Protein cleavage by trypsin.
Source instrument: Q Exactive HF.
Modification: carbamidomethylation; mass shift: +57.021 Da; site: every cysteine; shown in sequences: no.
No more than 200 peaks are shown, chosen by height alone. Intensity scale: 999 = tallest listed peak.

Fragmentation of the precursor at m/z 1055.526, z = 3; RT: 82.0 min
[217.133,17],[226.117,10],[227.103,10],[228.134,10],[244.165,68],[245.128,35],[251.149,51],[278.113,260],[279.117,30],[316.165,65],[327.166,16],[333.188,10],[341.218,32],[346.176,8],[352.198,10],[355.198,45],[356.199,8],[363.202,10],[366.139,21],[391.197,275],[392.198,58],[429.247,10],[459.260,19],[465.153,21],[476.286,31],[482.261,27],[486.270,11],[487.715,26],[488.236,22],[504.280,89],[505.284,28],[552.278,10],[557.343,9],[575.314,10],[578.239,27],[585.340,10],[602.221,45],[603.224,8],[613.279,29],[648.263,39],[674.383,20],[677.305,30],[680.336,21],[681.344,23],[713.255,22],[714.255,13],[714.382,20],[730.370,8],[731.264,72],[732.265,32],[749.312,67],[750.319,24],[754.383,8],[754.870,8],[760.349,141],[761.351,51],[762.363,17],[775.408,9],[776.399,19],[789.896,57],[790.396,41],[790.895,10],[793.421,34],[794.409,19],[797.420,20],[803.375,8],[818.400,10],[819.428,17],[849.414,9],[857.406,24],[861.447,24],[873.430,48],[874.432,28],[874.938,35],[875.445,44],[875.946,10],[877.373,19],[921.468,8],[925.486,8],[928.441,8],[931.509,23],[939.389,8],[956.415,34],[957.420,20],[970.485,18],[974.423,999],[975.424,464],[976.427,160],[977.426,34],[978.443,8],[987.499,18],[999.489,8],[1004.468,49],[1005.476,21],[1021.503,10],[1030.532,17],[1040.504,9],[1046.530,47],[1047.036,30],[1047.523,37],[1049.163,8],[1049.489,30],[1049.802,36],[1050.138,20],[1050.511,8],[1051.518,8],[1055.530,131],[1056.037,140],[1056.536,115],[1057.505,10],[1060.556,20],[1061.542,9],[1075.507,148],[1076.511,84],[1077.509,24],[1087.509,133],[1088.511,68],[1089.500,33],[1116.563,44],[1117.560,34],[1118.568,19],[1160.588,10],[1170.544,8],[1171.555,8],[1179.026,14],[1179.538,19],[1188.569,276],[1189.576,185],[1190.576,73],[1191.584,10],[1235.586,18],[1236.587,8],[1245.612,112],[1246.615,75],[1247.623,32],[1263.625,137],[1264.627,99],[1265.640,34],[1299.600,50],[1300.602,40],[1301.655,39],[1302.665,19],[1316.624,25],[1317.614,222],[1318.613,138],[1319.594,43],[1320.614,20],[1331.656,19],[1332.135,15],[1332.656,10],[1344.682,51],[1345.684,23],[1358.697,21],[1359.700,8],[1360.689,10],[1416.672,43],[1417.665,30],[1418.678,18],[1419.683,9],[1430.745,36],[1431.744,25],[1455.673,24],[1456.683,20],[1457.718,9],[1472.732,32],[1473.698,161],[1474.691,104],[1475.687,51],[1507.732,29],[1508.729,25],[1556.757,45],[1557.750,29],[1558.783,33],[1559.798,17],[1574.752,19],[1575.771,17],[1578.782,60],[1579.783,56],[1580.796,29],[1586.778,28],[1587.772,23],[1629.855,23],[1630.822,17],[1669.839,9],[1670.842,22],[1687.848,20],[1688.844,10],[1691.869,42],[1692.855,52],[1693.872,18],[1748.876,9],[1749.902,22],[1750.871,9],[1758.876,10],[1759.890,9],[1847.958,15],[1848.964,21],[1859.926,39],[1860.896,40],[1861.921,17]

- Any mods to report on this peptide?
  Yes. Modification entry: deamidation on Q17.

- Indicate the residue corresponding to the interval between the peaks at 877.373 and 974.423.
  Observed difference: 97.050. Matching residue: proline (P). Residue mass: 97.053.

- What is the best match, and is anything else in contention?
  YNILPEKEEFPFALGVQ[Deamidated]TLPQTCDEPK
Confidence: 98%
Not ruled out: none close

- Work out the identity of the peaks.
  FP-CO internal = 217.133; PQ internal = 226.117; PE internal = 227.103; NI internal = 228.134; y2 = 244.165; FP internal = 245.128; b2 = 278.113; b2 isotope = 279.117; PFA internal = 316.165; PQT internal = 327.166; NIL internal = 341.218; y3-H2O = 355.198; y3-H2O isotope = 356.199; a3 = 363.202; b3 = 391.197; FPF internal = 392.198; PFAL internal = 429.247; a4 = 476.286; b4-H2O = 486.270; y8(2+) = 487.715; y4 = 488.236; b4 = 504.280; b4 isotope = 505.284; PFALGV internal = 585.340; PQTCD internal = 602.221; PQTCD internal isotope = 603.224; PEKEE internal = 613.279; y5 = 648.263; b6 = 730.370; PQTCDE internal = 731.264; PQTCDE internal isotope = 732.265; y6 = 749.312; y6 isotope = 750.319; b12(2+) = 754.383; PEKEEF internal = 760.349; PEKEEF internal isotope = 761.351; b13(2+) = 789.896; b13(2+) isotope = 790.396; b13(2+) 2nd isotope = 790.895; y7 = 877.373; y8-H2O = 956.415; y8-H2O isotope = 957.420; b8-NH3 = 970.485; y8 = 974.423; y8 isotope = 975.424; y8 2nd isotope = 976.427; y8 3rd isotope = 977.426; b18-H2O(2+) = 1030.532; y9 = 1087.509; y9 isotope = 1088.511; b9 = 1116.563; b9 isotope = 1117.560; b9 2nd isotope = 1118.568; y10-H2O = 1170.544; y10-H2O isotope = 1171.555; y10 = 1188.569; y10 isotope = 1189.576; y10 2nd isotope = 1190.576; y10 3rd isotope = 1191.584; b10-H2O = 1245.612; b10-H2O isotope = 1246.615; b10-H2O 2nd isotope = 1247.623; b10 = 1263.625; b10 isotope = 1264.627; b10 2nd isotope = 1265.640; y11-H2O = 1299.600; y11-H2O isotope = 1300.602; b11 = 1360.689; y12 = 1416.672; y12 isotope = 1417.665; y12 2nd isotope = 1418.678; y12 3rd isotope = 1419.683; y13-H2O = 1455.673; y13-H2O isotope = 1456.683; y13 = 1473.698; y13 isotope = 1474.691; y13 2nd isotope = 1475.687; b12 = 1507.732; b12 isotope = 1508.729; b13 = 1578.782; b13 isotope = 1579.783; b13 2nd isotope = 1580.796; y14 = 1586.778; y14 isotope = 1587.772; b14 = 1691.869; b15 = 1748.876; b16 = 1847.958; b16 isotope = 1848.964

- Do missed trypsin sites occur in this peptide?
  1, after K7.

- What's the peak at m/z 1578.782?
  For m/z 1578.782, the assignment is b13: the first 13 residues (YNILPEKEEFPFA), charge 1+.